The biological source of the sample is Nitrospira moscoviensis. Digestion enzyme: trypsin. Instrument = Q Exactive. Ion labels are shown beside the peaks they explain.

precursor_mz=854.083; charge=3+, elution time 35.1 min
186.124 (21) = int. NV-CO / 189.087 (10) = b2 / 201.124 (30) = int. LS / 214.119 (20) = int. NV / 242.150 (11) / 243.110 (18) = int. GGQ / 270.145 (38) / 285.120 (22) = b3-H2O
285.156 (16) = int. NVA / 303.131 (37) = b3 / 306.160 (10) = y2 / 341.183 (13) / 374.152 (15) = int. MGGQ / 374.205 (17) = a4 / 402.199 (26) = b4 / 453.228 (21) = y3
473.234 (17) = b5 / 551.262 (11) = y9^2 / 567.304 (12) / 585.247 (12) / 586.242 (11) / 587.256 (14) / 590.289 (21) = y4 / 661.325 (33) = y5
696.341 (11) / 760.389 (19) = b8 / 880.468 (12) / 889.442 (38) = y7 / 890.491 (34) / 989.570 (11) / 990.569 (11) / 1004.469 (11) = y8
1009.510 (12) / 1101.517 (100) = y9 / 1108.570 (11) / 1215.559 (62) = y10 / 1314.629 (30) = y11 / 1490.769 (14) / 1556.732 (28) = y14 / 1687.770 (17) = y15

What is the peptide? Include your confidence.
STNVALSSIMGGQVNPDEVAHFMR
Confidence: very high

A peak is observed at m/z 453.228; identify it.
m/z 453.228 is due to y3, that is, the last 3 residues (FMR), charge 1+.

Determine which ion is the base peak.
The ion y9 accounts for m/z 1101.517: the last 9 residues (PDEVAHFMR), charge 1+.